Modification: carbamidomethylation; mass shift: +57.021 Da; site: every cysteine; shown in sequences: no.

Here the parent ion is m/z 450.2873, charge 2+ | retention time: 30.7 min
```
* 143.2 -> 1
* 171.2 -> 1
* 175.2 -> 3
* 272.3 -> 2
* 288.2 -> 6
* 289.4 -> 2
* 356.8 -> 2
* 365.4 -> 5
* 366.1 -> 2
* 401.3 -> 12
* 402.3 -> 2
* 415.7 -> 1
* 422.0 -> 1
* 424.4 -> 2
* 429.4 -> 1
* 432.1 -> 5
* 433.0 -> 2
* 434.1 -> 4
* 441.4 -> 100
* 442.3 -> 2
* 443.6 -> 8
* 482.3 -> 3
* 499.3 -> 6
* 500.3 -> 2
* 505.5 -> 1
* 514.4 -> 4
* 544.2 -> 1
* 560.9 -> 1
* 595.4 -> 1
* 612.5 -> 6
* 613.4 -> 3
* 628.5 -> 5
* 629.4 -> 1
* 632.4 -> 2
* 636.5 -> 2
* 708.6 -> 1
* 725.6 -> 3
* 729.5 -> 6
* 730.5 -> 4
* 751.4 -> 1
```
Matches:
#1 GLTNILLR - 0.99
Modified residues: none
Precursor mass error: +0.1 ppm
Intensity explained: 77%
Cleavages seen: 6 of 7
Measured neutral mass: 898.560 Da
Stretches of unproven order: G1-L2
Matched peaks:
mz,ion
175.2,y1
288.2,y2
365.4,y6^2
401.3,y3
402.3,y3 isotope
441.4,precursor-18^2
482.3,b5-17
499.3,b5
500.3,b5 isotope
514.4,y4
612.5,b6
613.4,b6 isotope
628.5,y5
629.4,y5 isotope
725.6,b7
729.5,y6

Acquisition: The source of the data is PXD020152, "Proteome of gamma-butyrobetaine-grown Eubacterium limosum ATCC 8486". The material is from Eubacterium limosum. Experimental condition: strain: ATCC 8486; genome: CP019962.1; material: cells; treatment: gamma-butyrobetaine as growth substrate; dose: 50 mM; medium: defined anaerobic low salt medium. The proteins were cleaved with trypsin. The experiment used Orbitrap Fusion as its mass spectrometer. Expect fragment mass errors of up to 0.5 m/z.